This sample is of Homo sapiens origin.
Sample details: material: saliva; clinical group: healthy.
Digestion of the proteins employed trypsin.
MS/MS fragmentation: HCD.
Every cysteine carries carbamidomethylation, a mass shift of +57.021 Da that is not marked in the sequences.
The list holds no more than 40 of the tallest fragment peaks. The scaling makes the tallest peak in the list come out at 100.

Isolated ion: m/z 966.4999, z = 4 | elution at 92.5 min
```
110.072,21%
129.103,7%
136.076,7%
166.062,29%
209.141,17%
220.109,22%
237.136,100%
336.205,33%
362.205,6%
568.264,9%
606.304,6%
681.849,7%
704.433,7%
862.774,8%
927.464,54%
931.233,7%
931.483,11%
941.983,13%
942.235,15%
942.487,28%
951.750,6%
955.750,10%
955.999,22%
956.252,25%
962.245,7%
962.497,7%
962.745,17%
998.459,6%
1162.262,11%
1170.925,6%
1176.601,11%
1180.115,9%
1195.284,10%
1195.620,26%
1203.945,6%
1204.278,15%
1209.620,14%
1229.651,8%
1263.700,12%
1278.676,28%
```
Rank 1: VHVGDEDFVHLRVFQSLPHENKPLTLSNYQTNK with an M+1 precursor
Confidence in the match: 0.85
Competing matches: VHVGDEDFVHLRVFQ(+0.98)SLPHENKPLTLSNYQTNK (prob. 0.05)
Either deamidation, or the instrument picked a heavier isotope.
PTMs: none | Formula: C173H265N49O52 | Bonds covered: 9 of 32 | Protein: Cystatin-B (CSTB, P04080) | Residues: 57-89 | Residues whose order the peaks leave open: V1-H2, G4-V9, L11-R12, F14-L17, P18-K22, P23-Q30, T31-K33
Peak annotations (best match): y3 at 362.205, y11 at 1278.676, y16++ at 942.487, y20++ at 1180.115, y21++ at 1229.651, b2 at 237.136, b3 at 336.205, b9 at 998.459, b10++ at 568.264, y1-H2O at 129.103, a2 at 209.141, internal PHENK at 606.304, imm. H at 110.072, imm. Y at 136.076